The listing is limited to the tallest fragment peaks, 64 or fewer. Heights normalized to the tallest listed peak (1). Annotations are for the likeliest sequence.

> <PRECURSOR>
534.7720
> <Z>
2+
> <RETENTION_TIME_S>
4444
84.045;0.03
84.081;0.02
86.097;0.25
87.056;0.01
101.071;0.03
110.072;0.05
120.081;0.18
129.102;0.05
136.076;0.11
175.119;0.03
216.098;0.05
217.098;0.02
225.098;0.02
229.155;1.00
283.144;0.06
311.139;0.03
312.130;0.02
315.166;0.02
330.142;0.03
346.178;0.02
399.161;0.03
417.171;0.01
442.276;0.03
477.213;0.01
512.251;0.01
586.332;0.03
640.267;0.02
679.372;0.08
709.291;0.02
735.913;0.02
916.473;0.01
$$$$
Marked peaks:
229.155 y2
311.139 b2
640.267 b5
709.291 b6-H2O
283.144 a2
216.098 int(SQ)
312.130 int(SQN-H2O)
315.166 int(NSL)
330.142 int(SQN)
417.171 int(SQNS)
477.213 int(FSQN)
84.045 immonium Q-NH3
86.097 immonium L/I
87.056 immonium N
101.071 immonium Q
120.081 immonium F
136.076 immonium Y
Proposed peptide: YFSQNSLPL
Est. probability: 90%
Modified residues: none
Calculated mass: 1067.5288 Da
From protein: DNA (cytosine-5)-methyltransferase 3-like (Dnmt3l, Q9CWR8)
Location: 413-421
Protein's organism: Mus musculus

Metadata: The material is from Mus musculus. Nuclear extracts from 50 million cells, sonication and Benzonase digestion, overnight GFP-trap magnetic agarose immunoprecipitation, five washes. Sample conditions: material: nuclear extract; extract: GFP-trap immunoprecipitate. The sample was digested using trypsin. Fragment spectra were generated by HCD and measured on Q Exactive HF-X.